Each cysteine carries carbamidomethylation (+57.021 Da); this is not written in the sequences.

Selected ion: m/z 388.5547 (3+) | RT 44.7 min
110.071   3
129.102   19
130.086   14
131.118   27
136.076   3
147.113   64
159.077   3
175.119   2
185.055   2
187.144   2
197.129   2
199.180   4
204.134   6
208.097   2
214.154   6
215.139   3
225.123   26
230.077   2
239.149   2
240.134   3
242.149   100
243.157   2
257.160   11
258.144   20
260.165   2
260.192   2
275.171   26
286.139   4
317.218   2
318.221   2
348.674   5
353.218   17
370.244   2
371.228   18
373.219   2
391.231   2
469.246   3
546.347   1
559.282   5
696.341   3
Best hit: IIGAIHGEPTR (strong)
Calculated monoisotopic mass: 1162.6459 Da
Precursor error: -3.1 ppm
Matched intensity: 7%
Bonds covered: 5 of 10
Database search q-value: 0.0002
Order taken from the database: G3-I5, G7-E8, P9-T10
Labelled peaks: 348.674 y_6(2+), 559.282 y_5, 199.180 a_2, 469.246 y_9(2+), 696.341 y_6, 110.071 immonium H, 175.119 y_1, 373.219 y_3

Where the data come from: Protease for the digest: trypsin. The method of fragmentation was HCD.